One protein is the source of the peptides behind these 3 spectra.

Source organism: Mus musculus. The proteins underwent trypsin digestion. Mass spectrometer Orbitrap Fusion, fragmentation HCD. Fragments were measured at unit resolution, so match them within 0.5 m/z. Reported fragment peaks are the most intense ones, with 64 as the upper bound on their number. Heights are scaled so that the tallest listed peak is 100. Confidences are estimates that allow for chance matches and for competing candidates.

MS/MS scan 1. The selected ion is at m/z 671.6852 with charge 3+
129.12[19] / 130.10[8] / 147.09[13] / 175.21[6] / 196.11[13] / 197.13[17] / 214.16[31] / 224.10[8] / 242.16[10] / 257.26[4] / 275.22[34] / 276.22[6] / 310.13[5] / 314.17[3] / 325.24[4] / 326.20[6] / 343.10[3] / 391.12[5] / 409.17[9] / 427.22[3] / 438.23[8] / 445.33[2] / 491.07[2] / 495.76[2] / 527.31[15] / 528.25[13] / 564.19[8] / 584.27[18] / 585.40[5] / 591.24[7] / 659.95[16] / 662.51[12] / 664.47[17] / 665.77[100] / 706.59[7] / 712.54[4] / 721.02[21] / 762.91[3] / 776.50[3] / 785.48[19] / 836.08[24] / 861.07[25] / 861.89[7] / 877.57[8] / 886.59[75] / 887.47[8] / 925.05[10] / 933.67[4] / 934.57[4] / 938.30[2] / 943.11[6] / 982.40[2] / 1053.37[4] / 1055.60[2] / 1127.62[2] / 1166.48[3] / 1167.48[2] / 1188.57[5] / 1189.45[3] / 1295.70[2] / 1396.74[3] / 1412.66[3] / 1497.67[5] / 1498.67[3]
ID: QITTELAEHRSYPPDKK 0.99
Peak annotations: y1-H2O = 129.12 | y1 = 147.09 | y3++ = 196.11 | a2 = 214.16 | b2-H2O = 224.10 | b2 = 242.16 | y2-H2O = 257.26 | y2 = 275.22 | b3-H2O = 325.24 | b3-NH3 = 326.20 | b3 = 343.10 | b4-NH3 = 427.22 | y8++ = 495.76 | y9++ = 564.19 | y5 = 584.27 | y5 13C = 585.40 | y11++ = 664.47 | precursor-H2O+++ = 665.77 | y12++ = 721.02 | y13-H2O++ = 776.50 | y13++ = 785.48 | y14++ = 836.08 | b15-H2O++ = 861.07 | y15-H2O++ = 877.57 | y15++ = 886.59 | b16-H2O++ = 925.05 | y16++ = 943.11 | y9 = 1127.62 | b12-NH3 = 1412.66

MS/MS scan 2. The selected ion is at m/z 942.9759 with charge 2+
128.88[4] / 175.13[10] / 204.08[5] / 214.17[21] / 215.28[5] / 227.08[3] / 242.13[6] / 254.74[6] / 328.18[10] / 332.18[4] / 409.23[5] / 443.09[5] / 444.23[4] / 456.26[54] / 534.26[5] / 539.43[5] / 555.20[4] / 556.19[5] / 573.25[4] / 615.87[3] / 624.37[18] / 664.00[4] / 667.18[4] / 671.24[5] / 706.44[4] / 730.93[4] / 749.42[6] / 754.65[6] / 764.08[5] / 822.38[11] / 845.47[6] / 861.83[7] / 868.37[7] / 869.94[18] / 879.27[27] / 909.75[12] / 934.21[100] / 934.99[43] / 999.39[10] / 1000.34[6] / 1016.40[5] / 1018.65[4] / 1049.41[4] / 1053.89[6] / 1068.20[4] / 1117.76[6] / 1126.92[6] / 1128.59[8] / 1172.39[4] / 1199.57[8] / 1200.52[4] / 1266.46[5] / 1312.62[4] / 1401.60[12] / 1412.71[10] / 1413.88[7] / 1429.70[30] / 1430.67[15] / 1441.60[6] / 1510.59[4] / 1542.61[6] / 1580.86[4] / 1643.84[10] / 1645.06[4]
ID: QITTELAEHRSYPPDK 0.99
Peak annotations: a2 = 214.17 | b2 = 242.13 | b4 = 444.23 | y4 = 456.26 | b5-H2O = 555.20 | b5-NH3 = 556.19 | b5 = 573.25 | y6 = 706.44 | y14++ = 822.38 | y7-NH3 = 845.47 | b8-H2O = 868.37 | b15++ or y15-H2O++ = 869.94 | y15++ = 879.27 | precursor-H2O++ = 934.21 | y8 = 999.39 | y8 13C = 1000.34 | y9 = 1128.59 | y10 = 1199.57 | y10 13C = 1200.52 | y11 = 1312.62 | b12-NH3 = 1412.71 | b12-NH3 13C = 1413.88 | b12 = 1429.70 | b12 13C = 1430.67 | y12 = 1441.60 | y13 = 1542.61 | y14 = 1643.84

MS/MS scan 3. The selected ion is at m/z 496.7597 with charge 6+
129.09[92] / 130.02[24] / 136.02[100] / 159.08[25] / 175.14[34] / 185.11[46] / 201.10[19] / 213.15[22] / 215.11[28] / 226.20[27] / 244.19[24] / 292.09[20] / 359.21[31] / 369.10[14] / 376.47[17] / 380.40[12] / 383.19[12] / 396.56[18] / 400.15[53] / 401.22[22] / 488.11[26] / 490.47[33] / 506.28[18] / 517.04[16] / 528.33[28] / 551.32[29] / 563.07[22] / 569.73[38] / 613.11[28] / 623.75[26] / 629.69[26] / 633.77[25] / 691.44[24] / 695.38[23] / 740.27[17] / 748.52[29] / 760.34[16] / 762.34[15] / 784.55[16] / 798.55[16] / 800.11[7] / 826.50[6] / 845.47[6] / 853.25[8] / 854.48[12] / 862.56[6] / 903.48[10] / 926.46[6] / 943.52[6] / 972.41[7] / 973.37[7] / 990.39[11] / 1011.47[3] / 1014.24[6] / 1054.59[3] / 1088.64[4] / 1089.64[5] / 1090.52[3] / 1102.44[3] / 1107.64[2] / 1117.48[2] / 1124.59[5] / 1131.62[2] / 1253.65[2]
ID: VLDKDANFSVYQVDKELSTASHKPQR 0.99
Peak annotations: imm. Y = 136.02 | y1 = 175.14 | a2 = 185.11 | b2 = 213.15 | y3-NH3 = 383.19 | y3 = 400.15 | y9++ = 506.28 | y4 = 528.33 | y10++ = 563.07 | y16+++ = 629.69 | y14++ = 798.55 | b8 = 903.48 | b16++ = 926.46 | b9-H2O = 972.41 | b9 = 990.39 | y9 = 1011.47 | b10 = 1089.64 | b10 13C = 1090.52 | y10-NH3 = 1107.64 | y10 = 1124.59 | y11 = 1253.65

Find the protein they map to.
PH and SEC7 domain-containing protein 3 (Psd3, Q2PFD7).

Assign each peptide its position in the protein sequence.
VLDKDANFSVYQVDKELSTASHKPQR (151-176), QITTELAEHRSYPPDK (931-946), QITTELAEHRSYPPDKK (931-947).

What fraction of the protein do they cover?
Residues covered: 43; residues in the protein: 1037; coverage: 4%.